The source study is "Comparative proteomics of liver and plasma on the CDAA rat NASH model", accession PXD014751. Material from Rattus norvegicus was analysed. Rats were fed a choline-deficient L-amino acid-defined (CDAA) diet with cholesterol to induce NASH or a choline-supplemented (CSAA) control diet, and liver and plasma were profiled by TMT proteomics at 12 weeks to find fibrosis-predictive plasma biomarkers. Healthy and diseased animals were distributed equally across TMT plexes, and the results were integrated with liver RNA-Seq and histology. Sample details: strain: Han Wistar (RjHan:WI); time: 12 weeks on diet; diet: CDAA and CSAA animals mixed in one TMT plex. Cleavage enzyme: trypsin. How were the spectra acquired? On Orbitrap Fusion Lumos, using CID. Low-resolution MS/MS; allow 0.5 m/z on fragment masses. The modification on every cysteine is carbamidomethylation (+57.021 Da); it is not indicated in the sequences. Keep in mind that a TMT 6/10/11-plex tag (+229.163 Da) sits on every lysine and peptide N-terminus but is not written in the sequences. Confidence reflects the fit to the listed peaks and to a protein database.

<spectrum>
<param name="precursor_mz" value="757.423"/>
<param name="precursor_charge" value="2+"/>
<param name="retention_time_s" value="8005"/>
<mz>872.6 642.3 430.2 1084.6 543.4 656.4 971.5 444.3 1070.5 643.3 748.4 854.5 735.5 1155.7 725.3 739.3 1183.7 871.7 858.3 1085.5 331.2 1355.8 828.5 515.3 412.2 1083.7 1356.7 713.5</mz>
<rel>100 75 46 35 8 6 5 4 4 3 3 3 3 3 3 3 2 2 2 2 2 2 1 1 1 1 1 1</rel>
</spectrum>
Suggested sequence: TLVLTDPDAPSR
Conf.: firm
Calculated monoisotopic mass: 1512.8351 Da | Explained intensity: 95% | Peptide ends: one end was not made by the enzyme | Stretches of unproven order: T5-D6, P7-D8, P10-R12
Annotated peaks:
872.6 → b6
642.3 → y6
430.2 → y4
1084.6 → b8
543.4 → b3
656.4 → b4
971.5 → y9
444.3 → b2
1070.5 → y10
643.3 → y6 iso1
748.4 → parent-H2O^2
854.5 → b6-H2O
1155.7 → b9
739.3 → y7-H2O
1183.7 → y11
1085.5 → b8 iso1
331.2 → b1
515.3 → a3
412.2 → y4-H2O